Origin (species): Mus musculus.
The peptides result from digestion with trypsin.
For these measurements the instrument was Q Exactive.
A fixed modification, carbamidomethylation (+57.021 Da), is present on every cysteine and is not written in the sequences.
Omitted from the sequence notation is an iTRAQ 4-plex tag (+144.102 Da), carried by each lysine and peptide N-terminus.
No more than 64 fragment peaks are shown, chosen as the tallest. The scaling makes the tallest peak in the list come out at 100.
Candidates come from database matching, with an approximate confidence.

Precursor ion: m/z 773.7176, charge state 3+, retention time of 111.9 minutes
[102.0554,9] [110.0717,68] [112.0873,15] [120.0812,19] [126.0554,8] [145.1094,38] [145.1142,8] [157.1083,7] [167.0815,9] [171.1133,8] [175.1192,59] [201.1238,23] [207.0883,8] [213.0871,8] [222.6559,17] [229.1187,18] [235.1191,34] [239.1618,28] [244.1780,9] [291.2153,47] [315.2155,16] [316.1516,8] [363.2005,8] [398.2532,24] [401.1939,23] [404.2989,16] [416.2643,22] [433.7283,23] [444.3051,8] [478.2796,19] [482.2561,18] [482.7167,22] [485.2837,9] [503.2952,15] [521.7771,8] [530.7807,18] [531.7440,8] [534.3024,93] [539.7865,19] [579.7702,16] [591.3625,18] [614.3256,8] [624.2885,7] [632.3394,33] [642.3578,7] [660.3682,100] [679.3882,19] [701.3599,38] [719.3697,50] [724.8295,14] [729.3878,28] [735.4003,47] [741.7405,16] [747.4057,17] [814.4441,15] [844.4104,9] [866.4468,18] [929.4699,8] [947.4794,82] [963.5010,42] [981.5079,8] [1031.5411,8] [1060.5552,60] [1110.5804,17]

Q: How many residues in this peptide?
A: Its length is 20 residues.

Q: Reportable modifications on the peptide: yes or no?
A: Yes, it is modified: phosphorylation on S14.

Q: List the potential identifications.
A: VATSESLDLTPPHS(+79.97)PSLSTR, probability 98%

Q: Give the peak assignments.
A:
* 175.1192 = y1
* 363.2005 = y3
* 660.3682 = y6
* 482.7167 = y8(2+)
* 579.7702 = y10(2+)
* 844.4104 = y15(2+)
* 244.1780 = b1
* 315.2155 = b2
* 416.2643 = b3
* 503.2952 = b4
* 632.3394 = b5
* 719.3697 = b6
* 947.4794 = b8
* 157.1083 = y1-18
* 642.3578 = y6-18
* 729.3878 = y7-98
* 866.4468 = y8-98
* 433.7283 = y8-98(2+)
* 963.5010 = y9-98
* 482.2561 = y9-98(2+)
* 530.7807 = y10-98(2+)
* 398.2532 = b3-18
* 485.2837 = b4-18
* 614.3256 = b5-18
* 701.3599 = b6-18
* 814.4441 = b7-18
* 929.4699 = b8-18
* 201.1238 = int SL
* 229.1187 = int LD
* 235.1191 = int PH
* 316.1516 = int SLD
* 102.0554 = imm(E)
* 110.0717 = imm(H)
* 112.0873 = imm(R-17)
* 145.1094 = tag ion

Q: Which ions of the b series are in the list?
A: b1, b2, b3, b4, b5, b6 and b8.